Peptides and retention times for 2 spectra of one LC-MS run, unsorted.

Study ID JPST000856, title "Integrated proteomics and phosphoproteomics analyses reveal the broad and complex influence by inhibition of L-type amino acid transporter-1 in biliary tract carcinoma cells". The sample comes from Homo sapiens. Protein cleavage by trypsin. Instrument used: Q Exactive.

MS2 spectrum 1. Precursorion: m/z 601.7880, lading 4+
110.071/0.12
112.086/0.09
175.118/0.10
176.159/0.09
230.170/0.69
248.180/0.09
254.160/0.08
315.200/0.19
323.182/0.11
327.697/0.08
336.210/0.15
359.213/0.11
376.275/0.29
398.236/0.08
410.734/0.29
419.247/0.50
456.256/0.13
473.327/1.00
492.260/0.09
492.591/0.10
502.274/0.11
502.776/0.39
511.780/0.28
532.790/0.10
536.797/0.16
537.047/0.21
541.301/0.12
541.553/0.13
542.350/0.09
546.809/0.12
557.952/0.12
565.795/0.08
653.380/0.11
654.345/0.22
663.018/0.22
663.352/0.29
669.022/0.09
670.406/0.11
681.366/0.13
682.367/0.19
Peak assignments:
y1	376.275
y2	473.327
b1	359.213
b3++	336.210
y3-H3PO4	542.350
y4-H3PO4	670.406
b3-NH3++	327.697
b5-H3PO4++	419.247
Imm-R-NH3	112.086
cleaved tag	230.170
Plausible peptides:
  (tmt)-ERRPS(ph)PGEM(ox)RDQS(ph)PK(tmt) - confident, 98%
Eluted at 31.9 min

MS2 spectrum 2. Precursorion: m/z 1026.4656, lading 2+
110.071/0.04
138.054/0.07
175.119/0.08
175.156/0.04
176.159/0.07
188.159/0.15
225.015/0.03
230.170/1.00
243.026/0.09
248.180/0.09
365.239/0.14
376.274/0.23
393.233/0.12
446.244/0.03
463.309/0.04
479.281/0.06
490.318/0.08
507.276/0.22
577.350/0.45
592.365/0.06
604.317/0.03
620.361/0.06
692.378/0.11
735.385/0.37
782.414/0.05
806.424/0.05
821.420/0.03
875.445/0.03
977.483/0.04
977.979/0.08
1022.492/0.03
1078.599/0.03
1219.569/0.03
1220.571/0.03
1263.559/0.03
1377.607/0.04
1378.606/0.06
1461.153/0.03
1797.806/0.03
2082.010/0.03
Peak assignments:
y1	376.274
y2	490.318
y3	577.350
y4	692.378
y5	821.420
b1	393.233
b2	507.276
b3	620.361
b4	735.385
b5	806.424
y9-H3PO4	1219.569
b6-H3PO4	875.445
b10-H3PO4	1377.607
a1	365.239
a2	479.281
a3	592.365
precursor-H3PO4++	977.483
cleaved tag	230.170
precursor-H3PO4++ 13C	977.979
y9-H3PO4 13C	1220.571
b10-H3PO4 13C	1378.606
Plausible peptides:
  (tmt)-YNLDAS(ph)EEEDSNK(tmt) - confident, 99%
Eluted at 56.1 min